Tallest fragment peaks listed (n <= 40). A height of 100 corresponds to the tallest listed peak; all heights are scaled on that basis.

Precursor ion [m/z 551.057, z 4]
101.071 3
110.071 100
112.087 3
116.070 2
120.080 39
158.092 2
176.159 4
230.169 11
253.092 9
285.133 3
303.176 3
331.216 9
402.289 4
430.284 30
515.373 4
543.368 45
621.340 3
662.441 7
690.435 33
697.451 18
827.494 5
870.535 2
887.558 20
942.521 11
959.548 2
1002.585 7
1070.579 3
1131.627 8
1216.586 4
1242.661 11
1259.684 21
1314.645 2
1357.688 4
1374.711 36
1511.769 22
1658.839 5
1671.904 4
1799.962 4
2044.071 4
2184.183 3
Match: [TMT6plex]-TVLFHDQEDK[TMT6plex]QVQR (confidence 99%)
Mods: a TMT 6/10/11-plex tag on the N-terminus and a TMT 6/10/11-plex tag on K10
Monoisotopic mass: 2200.2006 Da
Cleavages seen: 12 of 13
Neutral mass: 2200.199 Da
Residues the ladder does not order: Q13-R14
Marked peaks:
- 101.071: Imm-Q
- 110.071: Imm-H
- 112.087: Imm-R-NH3
- 120.080: Imm-F
- 158.092: y1-NH3
- 230.169: tag ion
- 253.092: int. HD
- 285.133: int. FH
- 303.176: y2
- 331.216: b1
- 402.289: a2
- 430.284: b2
- 515.373: a3
- 543.368: b3
- 621.340: y8-H2O^2+
- 662.441: a4
- 690.435: b4
- 827.494: b5
- 870.535: y5-NH3
- 887.558: y5
- 942.521: b6
- 1002.585: y6
- 1070.579: b7
- 1131.627: y7
- 1242.661: y8-NH3
- 1259.684: y8
- 1314.645: b9
- 1357.688: y9-NH3
- 1374.711: y9
- 1511.769: y10
- 1658.839: y11
- 1671.904: b10
- 1799.962: b11

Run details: The biological source of the sample is Nematostella vectensis. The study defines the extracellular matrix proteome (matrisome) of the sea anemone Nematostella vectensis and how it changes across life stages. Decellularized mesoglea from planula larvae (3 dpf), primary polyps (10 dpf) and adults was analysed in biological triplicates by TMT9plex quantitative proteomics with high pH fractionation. The sample: material: decellularized mesoglea (extracellular matrix). Digestion: trypsin. The spectra were recorded on Q Exactive.